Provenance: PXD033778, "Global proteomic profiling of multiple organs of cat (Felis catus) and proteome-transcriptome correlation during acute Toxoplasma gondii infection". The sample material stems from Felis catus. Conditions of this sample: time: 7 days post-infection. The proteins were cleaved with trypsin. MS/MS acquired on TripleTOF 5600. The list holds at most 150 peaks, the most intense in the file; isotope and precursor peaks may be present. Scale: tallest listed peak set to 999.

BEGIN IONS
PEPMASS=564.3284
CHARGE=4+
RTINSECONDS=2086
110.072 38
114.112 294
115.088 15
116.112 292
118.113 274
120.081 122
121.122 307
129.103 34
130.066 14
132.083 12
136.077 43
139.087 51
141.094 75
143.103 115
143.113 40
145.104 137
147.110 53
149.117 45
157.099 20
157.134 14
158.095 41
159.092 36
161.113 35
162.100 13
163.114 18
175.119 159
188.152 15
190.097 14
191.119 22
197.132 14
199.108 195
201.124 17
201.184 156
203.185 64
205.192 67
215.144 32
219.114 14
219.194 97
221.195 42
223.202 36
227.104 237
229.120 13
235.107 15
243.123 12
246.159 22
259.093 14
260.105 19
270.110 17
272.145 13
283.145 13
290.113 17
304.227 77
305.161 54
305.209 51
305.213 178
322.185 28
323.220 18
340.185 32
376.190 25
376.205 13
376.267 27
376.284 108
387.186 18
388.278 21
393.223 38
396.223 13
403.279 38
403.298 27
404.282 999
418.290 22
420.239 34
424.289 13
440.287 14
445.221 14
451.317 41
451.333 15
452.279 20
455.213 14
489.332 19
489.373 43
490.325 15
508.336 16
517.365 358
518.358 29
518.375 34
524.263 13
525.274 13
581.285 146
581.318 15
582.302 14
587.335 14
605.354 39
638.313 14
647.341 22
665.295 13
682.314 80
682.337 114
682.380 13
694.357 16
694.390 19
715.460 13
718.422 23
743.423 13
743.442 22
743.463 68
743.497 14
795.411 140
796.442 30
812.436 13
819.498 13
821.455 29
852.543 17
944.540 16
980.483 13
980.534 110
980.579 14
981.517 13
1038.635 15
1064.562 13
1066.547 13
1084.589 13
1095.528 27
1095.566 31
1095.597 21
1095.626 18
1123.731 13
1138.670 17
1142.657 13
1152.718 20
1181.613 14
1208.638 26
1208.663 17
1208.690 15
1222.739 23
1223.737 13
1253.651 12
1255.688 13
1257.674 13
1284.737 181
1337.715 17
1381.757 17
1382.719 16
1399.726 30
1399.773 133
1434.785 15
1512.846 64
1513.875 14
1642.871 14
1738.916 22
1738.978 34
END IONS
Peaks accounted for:
175.12,y1
322.19,y2
393.22,y3
524.26,y4
581.29,y5
682.34,y6
795.41,y7
1284.74,y9
404.28,b1
517.37,b2
743.46,b4
158.10,y1-17
305.16,y2-17
376.21,y3-17
665.30,y6-17
605.35,y8-18^2+
1381.76,y10-17
812.44,y12-17^2+
376.28,a1
489.37,a2
715.46,a4
191.12,int(AF-28)
199.11,int(PE-28)
219.11,int(AF)
227.10,int(PE)
260.11,int(GMA)
340.19,int(IPE)
490.33,int(GK[+304.2054])
305.21,intact tag
114.11,reporter
116.11,reporter
118.11,reporter
121.12,reporter
Peptide: [+304.2054]-VIPELNGK[+304.2054]LTGMAFR, 90%
Modifications: an iTRAQ 8-plex tag on the N-terminus and an iTRAQ 8-plex tag on K8
Calculated monoisotopic mass: 2253.3129 Da
Mass error: -12.6 ppm
Share of listed intensity explained: 56%
Bonds covered: 11 of 14
From protein: Glyceraldehyde-3-phosphate dehydrogenase (GAPDH, Q9N2D5)
Protein's organism: Felis catus
Measured neutral mass: 2253.284 Da
Order not fixed by the main ion series: P3-E4, L5-N6, G7-K8